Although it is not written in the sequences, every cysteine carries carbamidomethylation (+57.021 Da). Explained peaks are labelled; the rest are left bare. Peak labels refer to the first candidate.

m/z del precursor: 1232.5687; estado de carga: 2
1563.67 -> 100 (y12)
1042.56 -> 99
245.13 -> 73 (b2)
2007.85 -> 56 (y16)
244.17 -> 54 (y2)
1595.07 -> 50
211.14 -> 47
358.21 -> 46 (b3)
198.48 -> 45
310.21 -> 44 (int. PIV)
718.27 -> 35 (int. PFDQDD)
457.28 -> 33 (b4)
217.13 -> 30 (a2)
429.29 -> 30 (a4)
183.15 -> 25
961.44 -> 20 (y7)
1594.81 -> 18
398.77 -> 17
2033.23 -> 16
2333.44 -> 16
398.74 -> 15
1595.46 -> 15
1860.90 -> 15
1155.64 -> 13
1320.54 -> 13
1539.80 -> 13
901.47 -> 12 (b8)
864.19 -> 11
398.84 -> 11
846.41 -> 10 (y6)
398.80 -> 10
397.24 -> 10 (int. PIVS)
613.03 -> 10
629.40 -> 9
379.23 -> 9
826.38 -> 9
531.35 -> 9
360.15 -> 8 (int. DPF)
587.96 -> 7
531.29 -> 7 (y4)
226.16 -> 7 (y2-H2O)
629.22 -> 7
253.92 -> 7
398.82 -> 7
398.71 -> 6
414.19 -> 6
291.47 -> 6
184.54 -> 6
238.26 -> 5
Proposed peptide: FPIVSIEDPFDQDDWETWPK (confidence 90%)
Modifications: none
Elemental formula: C116H158N24O36
Calculated monoisotopic mass: 2463.1271 Da
Error: -1.7 ppm
Explained intensity: 51%
Bonds covered: 8 of 19
Neutral mass: 2463.123 Da
Order taken from the database: F1-P2, S5-D8, P9-D13, W15-E16, T17-W18, P19-K20

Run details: The sample analysed here came from Schistosoma mansoni. Sample details: material: esophageal fragment of adult worm; time: adult, 45 days after mouse infection. Peptides were produced with trypsin as the protease. Run on Q Exactive HF.